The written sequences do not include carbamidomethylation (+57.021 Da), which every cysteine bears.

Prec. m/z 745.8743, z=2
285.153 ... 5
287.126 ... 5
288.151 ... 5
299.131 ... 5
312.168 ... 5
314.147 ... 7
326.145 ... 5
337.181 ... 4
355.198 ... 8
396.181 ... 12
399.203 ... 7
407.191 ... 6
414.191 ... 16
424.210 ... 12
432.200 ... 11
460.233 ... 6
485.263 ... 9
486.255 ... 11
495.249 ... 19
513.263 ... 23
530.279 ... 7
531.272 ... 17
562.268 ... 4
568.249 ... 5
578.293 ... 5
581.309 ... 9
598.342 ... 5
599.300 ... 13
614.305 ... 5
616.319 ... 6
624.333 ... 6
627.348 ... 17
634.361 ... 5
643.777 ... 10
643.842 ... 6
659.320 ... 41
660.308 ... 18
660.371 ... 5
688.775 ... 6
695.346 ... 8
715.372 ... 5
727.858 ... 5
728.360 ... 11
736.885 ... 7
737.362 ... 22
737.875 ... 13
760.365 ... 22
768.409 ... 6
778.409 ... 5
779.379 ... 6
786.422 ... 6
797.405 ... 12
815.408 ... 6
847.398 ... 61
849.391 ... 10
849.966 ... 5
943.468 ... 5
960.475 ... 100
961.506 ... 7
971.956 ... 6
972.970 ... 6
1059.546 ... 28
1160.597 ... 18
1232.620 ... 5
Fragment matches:
  399.20 y3 +SHR
  562.27 y4 +Y
  659.32 y5 +P
  760.37 y6 +T
  847.40 y7 +S
  960.48 y8 +L
  1059.55 y9 +V
  530.28 y9^2+
  1160.60 y10 +T
  616.32 y11^2+ +A
  695.35 y13^2+ +GT
  432.20 b5
  531.27 b6 +V
  414.19 b5-H2O
  513.26 b6-H2O
  737.36 prec-NH3^2+
Peptide matches:
- TGTATVLSTPYSHR (99%)
Modifications: none; Chemical formula: C64H103N19O22; Mass error: -12.4 ppm; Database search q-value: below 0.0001; Precursor neutral mass: 1489.734 Da; Order not fixed by the main ion series: G2-T3, S12-R14

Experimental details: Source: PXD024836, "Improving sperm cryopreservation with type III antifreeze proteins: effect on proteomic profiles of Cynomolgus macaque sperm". Sample details: organism: Macaca fascicularis; material: sperm. The protease here was trypsin. What were the spectra measured on? timsTOF Pro.